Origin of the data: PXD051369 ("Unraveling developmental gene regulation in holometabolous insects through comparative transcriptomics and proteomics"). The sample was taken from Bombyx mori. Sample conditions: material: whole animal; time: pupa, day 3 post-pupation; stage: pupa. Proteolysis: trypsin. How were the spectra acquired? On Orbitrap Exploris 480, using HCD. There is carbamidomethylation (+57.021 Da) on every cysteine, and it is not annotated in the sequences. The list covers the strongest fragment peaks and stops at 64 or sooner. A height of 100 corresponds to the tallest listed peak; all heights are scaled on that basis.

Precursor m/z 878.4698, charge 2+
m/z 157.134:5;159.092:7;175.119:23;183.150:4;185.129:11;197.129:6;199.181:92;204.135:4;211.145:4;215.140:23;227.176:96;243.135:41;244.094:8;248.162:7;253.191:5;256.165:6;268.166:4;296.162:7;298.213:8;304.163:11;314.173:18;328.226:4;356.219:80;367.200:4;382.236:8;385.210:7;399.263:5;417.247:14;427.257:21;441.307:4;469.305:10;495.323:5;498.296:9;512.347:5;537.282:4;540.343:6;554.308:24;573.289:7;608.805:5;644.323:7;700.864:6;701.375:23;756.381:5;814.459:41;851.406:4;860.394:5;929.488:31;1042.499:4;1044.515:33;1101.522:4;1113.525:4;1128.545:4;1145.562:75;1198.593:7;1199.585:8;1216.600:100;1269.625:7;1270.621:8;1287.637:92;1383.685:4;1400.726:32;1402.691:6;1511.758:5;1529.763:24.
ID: LLELAATDDLFHLER (prob. 99%)
Formula: C79H126N20O25 | Mass error: +2.7 ppm | Backbone bonds with an ion: 13 of 14 | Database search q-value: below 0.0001 | Protein: Eukaryotic translation initiation factor 3 subunit A (A0A8R2APM8) | Location: 455-469 | Observed mass: 1754.925 Da
Fragment ions:
mz,ion
157.134,internal LA-28
175.119,y1
185.129,internal LA
199.181,a2
215.140,internal LE-28
227.176,b2
243.135,internal LE
256.165,internal LAA
296.162,internal ELA-18
304.163,y2
314.173,internal ELA
328.226,a3
356.219,b3
385.210,internal ELAA
417.247,y3
427.257,internal LELA
441.307,a4
469.305,b4
512.347,a5
537.282,y4-17
540.343,b5
554.308,y4
573.289,y9^2+
608.805,y10^2+
644.323,y11^2+
700.864,y12^2+
701.375,y5
756.381,y13-18^2+
814.459,y6
929.488,y7
1044.515,y8
1128.545,y9-17
1145.562,y9
1198.593,y10-18
1216.600,y10
1269.625,y11-18
1270.621,y11-17
1287.637,y11
1383.685,y12-17
1400.726,y12
1511.758,y13-18
1529.763,y13